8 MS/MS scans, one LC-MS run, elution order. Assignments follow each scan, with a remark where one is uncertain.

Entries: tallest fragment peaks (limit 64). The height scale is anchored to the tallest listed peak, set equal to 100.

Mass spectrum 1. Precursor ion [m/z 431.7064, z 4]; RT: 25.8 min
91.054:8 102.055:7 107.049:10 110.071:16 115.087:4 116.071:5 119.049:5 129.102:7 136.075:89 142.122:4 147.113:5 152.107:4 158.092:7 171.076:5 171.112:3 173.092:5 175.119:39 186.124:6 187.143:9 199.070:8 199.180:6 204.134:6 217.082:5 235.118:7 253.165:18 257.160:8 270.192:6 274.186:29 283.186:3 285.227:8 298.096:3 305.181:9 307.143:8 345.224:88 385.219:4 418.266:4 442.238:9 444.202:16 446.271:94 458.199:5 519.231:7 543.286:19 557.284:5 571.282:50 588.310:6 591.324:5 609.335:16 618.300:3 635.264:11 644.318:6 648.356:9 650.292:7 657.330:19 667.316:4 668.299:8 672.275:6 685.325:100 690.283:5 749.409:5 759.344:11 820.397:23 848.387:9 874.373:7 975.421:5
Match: VPHSNTITDDSIHC[Carbamidomethyl]K - 0.90
Formula: C71H114N22O26S
Mass error: -1.8 ppm
Observed mass: 1722.796 Da
Residues whose order the peaks leave open: V1-I7
Peak annotations: 444.202 = y(3), 110.071 = immonium H, 759.344 = y(6), 307.143 = y(2), 874.373 = y(7), 129.102 = y(1)-H2O, 644.318 = y(5), 147.113 = y(1), 975.421 = y(8), 557.284 = y(4), 618.300 = b(6)-H2O
Likely interfering peptide: IRDGENYTAVR (3+), giving 175.119 = y(1), 270.192 = b(2), 274.186 = y(2), 345.224 = y(3), 385.219 = b(3), 442.238 = b(4), 446.271 = y(4), 571.282 = b(5), 609.335 = y(5), 685.325 = b(6), 848.387 = b(7)

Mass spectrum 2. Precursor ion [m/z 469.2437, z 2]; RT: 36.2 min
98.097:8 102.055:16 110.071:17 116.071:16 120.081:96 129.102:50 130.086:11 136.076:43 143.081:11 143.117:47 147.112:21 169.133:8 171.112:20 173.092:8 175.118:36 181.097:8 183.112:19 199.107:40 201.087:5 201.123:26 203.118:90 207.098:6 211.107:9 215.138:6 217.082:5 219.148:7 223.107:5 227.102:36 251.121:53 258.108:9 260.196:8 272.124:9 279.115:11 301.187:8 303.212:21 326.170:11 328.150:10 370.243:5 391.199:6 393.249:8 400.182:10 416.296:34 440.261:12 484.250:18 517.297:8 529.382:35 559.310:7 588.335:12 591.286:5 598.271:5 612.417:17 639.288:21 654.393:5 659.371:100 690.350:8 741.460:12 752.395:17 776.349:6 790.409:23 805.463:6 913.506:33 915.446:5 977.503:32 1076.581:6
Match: FMAAEQLK - 0.99
Formula: C42H68N10O12S
Mass error: -1.1 ppm
Observed mass: 936.473 Da
Residues whose order the peaks leave open: E5-Q6
Peak annotations: 659.371 = y(6), 120.081 = immonium F, 251.121 = a(2), 129.102 = y(1)-H2O, 790.409 = y(7), 147.112 = y(1), 102.055 = immonium E, 588.335 = y(5), 279.115 = b(2), 130.086 = y(1)-NH3, 400.182 = int. AAEQ, 272.124 = int. AAE, 260.196 = y(2), 517.297 = y(4), 370.243 = y(3)-H2O

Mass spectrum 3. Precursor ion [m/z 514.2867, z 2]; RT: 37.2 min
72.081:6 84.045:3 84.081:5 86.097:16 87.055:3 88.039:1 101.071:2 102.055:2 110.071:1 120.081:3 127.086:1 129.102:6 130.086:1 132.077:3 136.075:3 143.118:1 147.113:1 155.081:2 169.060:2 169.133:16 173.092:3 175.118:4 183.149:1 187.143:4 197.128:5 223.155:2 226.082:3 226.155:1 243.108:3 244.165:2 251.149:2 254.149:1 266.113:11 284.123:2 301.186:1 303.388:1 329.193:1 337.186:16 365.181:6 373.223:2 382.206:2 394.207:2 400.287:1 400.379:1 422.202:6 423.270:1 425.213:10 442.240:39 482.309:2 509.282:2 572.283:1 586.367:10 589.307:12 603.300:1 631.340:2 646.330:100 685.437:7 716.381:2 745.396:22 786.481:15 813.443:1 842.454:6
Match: TLPLEETPK - 0.90
Formula: C46H78N10O16
Mass error: -0.9 ppm
Organism: Schistosoma mansoni
Observed mass: 1026.559 Da
Residues whose order the peaks leave open: T1-P3, E5-T7
Peak annotations: 86.097 = immonium L/I, 129.102 = y(1)-H2O, 197.128 = b(2)-H2O, 84.081 = immonium K-NH3, 187.143 = a(2), 84.045 = immonium E-H2O, 102.055 = immonium E, 716.381 = y(6), 244.165 = y(2), 603.300 = y(5), 226.155 = y(2)-H2O, 147.113 = y(1), 130.086 = y(1)-NH3

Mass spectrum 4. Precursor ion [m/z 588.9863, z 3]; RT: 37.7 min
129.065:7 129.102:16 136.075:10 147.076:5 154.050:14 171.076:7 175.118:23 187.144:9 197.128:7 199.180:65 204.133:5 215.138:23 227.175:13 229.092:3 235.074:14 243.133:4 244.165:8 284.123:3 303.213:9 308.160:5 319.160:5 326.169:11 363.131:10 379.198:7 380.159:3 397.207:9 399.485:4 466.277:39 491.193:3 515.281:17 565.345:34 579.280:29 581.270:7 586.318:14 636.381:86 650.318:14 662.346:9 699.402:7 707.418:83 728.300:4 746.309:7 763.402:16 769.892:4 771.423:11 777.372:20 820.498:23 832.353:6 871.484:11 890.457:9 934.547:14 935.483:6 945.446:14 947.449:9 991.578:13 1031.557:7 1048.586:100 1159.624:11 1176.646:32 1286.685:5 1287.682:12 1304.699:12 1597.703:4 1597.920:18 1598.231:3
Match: IISM[Oxidation]QQGGNLAAVYKR - 0.99
Formula: C76H129N23O23S
Mass error: +1.0 ppm
Observed mass: 1763.937 Da
Residues whose order the peaks leave open: S3-M4
Peak annotations: 1048.586 = y(10), 636.381 = y(5), 707.418 = y(6), 199.180 = a(2), 466.277 = y(3), 565.345 = y(4), 1176.646 = y(11), 175.118 = y(1), 820.498 = y(7), 235.074 = int. SM[Oxidation], 945.446 = b(9), 934.547 = y(8), 227.175 = b(2), 1287.682 = y(12)-NH3, 1304.699 = y(12), 1159.624 = y(11)-NH3, 363.131 = int. SM[Oxidation]Q, 136.075 = immonium Y, 303.213 = y(2), 1031.557 = y(10)-NH3, 769.892 = y(14) 2+, 491.193 = int. SM[Oxidation]QQ, 229.092 = int. GGN
Likely interfering peptide: EITALAPSTM[Oxidation]K (2+), giving 243.133 = b(2), 579.280 = y(5), 650.318 = y(6), 763.402 = y(7), 935.483 = y(9)

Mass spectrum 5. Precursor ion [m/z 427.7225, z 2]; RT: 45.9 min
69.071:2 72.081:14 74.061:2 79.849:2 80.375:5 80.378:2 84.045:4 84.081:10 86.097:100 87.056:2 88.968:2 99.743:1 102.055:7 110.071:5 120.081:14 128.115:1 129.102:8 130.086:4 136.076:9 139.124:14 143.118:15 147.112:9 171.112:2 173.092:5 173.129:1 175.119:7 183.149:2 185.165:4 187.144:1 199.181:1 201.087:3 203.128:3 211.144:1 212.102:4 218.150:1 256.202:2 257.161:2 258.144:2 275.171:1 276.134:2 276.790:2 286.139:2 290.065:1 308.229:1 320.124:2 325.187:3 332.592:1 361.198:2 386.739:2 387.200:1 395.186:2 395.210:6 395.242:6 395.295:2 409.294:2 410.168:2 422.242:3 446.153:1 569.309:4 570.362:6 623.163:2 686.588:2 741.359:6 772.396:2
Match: LGDFFQK - 0.99
Formula: C41H59N9O11
Mass error: -3.5 ppm
Organism: Schistosoma mansoni
Observed mass: 853.430 Da
Residues whose order the peaks leave open: none
Peak annotations: 86.097 = immonium L/I, 143.118 = a(2), 120.081 = immonium F, 84.081 = immonium K-NH3, 147.112 = y(1), 129.102 = y(1)-H2O, 741.359 = y(6), 569.309 = y(4), 84.045 = immonium Q-NH3, 130.086 = y(1)-NH3, 422.242 = y(3), 258.144 = a(3), 171.112 = b(2), 286.139 = b(3), 320.124 = int. GDF, 257.161 = y(2)-H2O, 276.134 = int. FQ, 410.168 = int. DFF, 275.171 = y(2)

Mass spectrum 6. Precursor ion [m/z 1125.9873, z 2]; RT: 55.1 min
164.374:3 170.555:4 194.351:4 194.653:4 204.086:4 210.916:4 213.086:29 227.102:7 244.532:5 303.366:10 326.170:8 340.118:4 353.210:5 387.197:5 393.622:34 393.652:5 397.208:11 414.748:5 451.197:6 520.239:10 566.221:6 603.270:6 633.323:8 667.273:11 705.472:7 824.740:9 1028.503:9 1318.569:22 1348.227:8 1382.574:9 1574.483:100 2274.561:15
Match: EPVPDLAM[Oxidation]GDDSIEVTDEM[Oxidation]R - 0.90
Formula: C91H147N23O39S2
Mass error: -3.0 ppm
Organism: Schistosoma mansoni
Observed mass: 2249.960 Da
Residues whose order the peaks leave open: E1-P2, P4-M8, G9-V15, E18-R20
Peak annotations: 1318.569 = y(12)-CH4SO, 667.273 = y(5), 520.239 = b(5)-H2O, 1382.574 = y(12), 633.323 = b(6)-H2O, 326.170 = b(3), 227.102 = b(2), 603.270 = y(5)-CH4SO, 566.221 = y(4), 451.197 = y(3), 387.197 = y(3)-CH4SO

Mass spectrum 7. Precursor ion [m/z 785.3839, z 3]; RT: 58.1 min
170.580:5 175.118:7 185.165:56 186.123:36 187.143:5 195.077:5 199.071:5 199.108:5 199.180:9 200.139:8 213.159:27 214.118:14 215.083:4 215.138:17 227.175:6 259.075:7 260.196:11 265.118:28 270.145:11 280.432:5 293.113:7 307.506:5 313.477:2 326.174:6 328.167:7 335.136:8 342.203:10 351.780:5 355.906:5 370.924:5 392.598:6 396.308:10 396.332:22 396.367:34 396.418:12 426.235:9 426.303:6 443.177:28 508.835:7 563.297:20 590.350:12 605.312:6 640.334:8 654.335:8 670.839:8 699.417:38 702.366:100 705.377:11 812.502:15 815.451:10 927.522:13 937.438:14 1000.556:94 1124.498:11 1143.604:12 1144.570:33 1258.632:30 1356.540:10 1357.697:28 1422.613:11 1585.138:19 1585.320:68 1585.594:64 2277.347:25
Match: VLEM[Oxidation]IDNEHLAEEIPTEDLK - 0.90
Formula: C101H164N24O38S
Mass error: -2.6 ppm
Observed mass: 2353.130 Da
Residues whose order the peaks leave open: V1-L2, M4-L10, A11-E13, T16-D18, L19-K20
Peak annotations: 702.366 = y(6), 185.165 = a(2), 1144.570 = y(10), 443.177 = int. PTED, 213.159 = b(2), 260.196 = y(2), 342.203 = b(3), 815.451 = y(7), 605.312 = y(5)

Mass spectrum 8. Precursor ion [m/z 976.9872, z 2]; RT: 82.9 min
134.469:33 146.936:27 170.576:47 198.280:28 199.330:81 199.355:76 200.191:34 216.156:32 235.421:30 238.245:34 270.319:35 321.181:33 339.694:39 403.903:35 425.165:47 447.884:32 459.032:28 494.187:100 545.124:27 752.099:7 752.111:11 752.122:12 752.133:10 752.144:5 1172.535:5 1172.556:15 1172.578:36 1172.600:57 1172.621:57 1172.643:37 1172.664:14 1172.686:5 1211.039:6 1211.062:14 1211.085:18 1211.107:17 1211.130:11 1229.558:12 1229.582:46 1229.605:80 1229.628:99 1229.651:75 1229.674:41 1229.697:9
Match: [Gln->pyro-Glu]-QPTDSVLGPAIQSGMEALR - 0.60
Observed mass: 1951.960 Da
Peak annotations: 494.187 = b(5)-H2O, 1229.628 = y(12), 1172.600 = y(11), 425.165 = b(4)

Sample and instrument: The sample comes from Schistosoma mansoni. Reanalysis of shotgun proteomics data from dissected esophageal fragments of adult Schistosoma mansoni worms, aimed at characterising esophageal gland proteins (such as MEG proteins) as potential vaccine antigens. The original design compared esophageal fragments with the posterior male body as a reference proteome. Experimental condition: material: esophageal fragment of adult worm; time: adult, 45 days after mouse infection. Proteins were subjected to digestion with trypsin. Spectrometer: Q Exactive HF.